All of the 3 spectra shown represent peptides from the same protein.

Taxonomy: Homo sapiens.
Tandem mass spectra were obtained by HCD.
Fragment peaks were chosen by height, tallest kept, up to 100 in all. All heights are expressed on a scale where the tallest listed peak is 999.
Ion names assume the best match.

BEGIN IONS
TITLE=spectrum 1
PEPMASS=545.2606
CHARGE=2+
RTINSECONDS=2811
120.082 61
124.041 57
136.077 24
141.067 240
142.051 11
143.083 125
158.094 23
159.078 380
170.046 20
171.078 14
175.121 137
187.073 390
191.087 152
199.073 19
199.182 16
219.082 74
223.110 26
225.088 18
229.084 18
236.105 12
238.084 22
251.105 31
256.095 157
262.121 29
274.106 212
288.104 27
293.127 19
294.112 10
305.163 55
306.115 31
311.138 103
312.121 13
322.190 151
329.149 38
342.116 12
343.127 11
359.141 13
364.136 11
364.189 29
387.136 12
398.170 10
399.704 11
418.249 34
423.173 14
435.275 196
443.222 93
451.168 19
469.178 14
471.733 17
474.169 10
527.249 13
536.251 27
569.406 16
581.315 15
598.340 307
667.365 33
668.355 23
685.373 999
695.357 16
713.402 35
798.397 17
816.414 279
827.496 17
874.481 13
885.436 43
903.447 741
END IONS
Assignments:
* 175.121 = y1 +R
* 322.190 = y2 +F
* 435.275 = y3 +L
* 598.340 = y4 +Y
* 685.373 = y5 +S
* 816.414 = y6 +M
* 903.447 = y7 +S
* 187.073 = b2 +GE
* 274.106 = b3 +S
* 158.094 = y1-NH3
* 305.163 = y2-NH3
* 418.249 = y3-NH3
* 581.315 = y4-NH3
* 667.365 = y5-H2O
* 798.397 = y6-H2O
* 399.704 = y6-H2O²⁺
* 885.436 = y7-H2O
* 443.222 = y7-H2O²⁺
* 256.095 = b3-H2O
* 387.136 = b4-H2O
* 474.169 = b5-H2O
* 159.078 = a2
* 536.251 = parent-H2O²⁺
* 191.087 = SM-CO internal
* 219.082 = SM internal
* 223.110 = SY-CO internal
* 251.105 = SY internal
* 288.104 = SMS-H2O internal
* 306.115 = SMS internal
* 364.189 = SYL internal
* 469.178 = SMSY internal
* 120.082 = F immonium
* 136.077 = Y immonium
Possible peptides:
* GESMSYLFR - high, 99%

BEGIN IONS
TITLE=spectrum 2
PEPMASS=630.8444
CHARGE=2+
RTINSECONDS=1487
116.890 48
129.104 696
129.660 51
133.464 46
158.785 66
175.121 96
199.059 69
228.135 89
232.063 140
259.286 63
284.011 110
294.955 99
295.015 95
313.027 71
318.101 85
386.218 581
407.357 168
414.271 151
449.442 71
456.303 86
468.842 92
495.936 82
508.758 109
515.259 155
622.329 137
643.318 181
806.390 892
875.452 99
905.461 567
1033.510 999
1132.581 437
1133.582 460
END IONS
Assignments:
* 175.121 = y1 +R
* 386.218 = y3 +PN
* 515.259 = y4 +E
* 643.318 = y5 +Q
* 806.390 = y6 +Y
* 905.461 = y7 +V
* 1033.510 = y8 +Q
* 1132.581 = y9 +V
* 875.452 = b7
* 622.329 = parent-NH3²⁺
* 228.135 = VQ internal
* 1133.582 = y9 isotope
Possible peptides:
* KVQVYQEPNR - high, 99%

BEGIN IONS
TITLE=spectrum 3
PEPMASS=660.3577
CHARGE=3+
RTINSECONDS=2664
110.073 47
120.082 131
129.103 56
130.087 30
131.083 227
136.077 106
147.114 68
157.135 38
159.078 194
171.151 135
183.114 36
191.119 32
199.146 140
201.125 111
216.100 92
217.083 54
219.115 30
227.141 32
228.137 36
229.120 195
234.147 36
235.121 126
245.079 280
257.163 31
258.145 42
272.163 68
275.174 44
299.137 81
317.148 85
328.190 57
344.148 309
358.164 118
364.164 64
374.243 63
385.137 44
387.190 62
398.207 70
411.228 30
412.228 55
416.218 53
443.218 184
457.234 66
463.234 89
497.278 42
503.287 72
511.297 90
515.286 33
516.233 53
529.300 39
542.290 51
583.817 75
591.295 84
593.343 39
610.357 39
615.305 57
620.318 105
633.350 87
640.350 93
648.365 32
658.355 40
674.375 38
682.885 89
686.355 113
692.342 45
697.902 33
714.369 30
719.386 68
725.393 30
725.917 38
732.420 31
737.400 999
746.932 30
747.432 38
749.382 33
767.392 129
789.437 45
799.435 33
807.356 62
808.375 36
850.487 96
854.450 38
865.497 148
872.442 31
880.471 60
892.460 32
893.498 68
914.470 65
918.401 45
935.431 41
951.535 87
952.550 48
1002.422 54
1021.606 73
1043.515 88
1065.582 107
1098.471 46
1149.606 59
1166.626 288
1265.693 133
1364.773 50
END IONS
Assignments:
* 147.114 = y1 +K
* 275.174 = y2 +Q
* 374.243 = y3 +V
* 503.287 = y4 +E
* 640.350 = y5 +H
* 737.400 = y6 +P
* 850.487 = y7 +I
* 951.535 = y8 +T
* 1065.582 = y9 +N
* 1166.626 = y10 +T
* 583.817 = y10²⁺
* 1265.693 = y11 +V
* 633.350 = y11²⁺
* 1364.773 = y12 +V
* 682.885 = y12²⁺
* 732.420 = y13²⁺ +V
* 854.450 = y15²⁺ +DE
* 159.078 = b2 +SA
* 272.163 = b3 +I
* 387.190 = b4 +D
* 516.233 = b5 +E
* 615.305 = b6 +V
* 714.369 = b7 +V
* 129.103 = y1-H2O
* 130.087 = y1-NH3
* 257.163 = y2-H2O
* 258.145 = y2-NH3
* 719.386 = y6-H2O
* 1149.606 = y10-NH3
* 674.375 = y12-NH3²⁺
* 131.083 = a2
* 171.151 = VV-CO internal
* 183.114 = VT-H2O internal
* 199.146 = VV internal
* 201.125 = VT internal
* 216.100 = TN internal
* 217.083 = DE-CO internal
* 228.137 = VQ internal
* 229.120 = ID internal
* 235.121 = PH internal
* 245.079 = DE internal
* 299.137 = TNT-H2O internal
* 317.148 = TNT internal
* 328.190 = EVV internal
* 344.148 = DEV internal
* 358.164 = IDE internal
* 364.164 = PHE internal
* 416.218 = VTNT internal
* 443.218 = DEVV internal
* 457.234 = IDEV internal
* 463.234 = PHEV internal
* 591.295 = PHEVQ internal
* 110.073 = H immonium
Possible peptides:
* SAIDEVVVTNTIPHEVQK - high, 99%

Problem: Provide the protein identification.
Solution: Phosphoribosyl pyrophosphate synthase-associated protein 2 (PRPSAP2, O60256).

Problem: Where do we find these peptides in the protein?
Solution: KVQVYQEPNR (48-57), SAIDEVVVTNTIPHEVQK (313-330), GESMSYLFR (355-363).

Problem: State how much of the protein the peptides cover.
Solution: In residues: 37 of 369, or 10%.